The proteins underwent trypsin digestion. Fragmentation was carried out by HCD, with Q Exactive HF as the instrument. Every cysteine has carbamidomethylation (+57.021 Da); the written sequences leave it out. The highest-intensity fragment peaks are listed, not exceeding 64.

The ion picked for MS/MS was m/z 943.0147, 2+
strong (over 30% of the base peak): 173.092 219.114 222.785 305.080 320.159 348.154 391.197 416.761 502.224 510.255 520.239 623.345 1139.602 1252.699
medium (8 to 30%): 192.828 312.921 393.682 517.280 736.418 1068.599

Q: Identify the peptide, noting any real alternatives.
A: TAFAEIIANFALLDFTK (99%)

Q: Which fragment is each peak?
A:
- 173.092: b2
- 219.114: internal-AF
- 320.159: b3
- 348.154: internal-FAE
- 391.197: b4
- 502.224: b5-H2O
- 510.255: y4
- 520.239: b5
- 623.345: y5
- 736.418: y6
- 1139.602: y10
- 1252.699: y11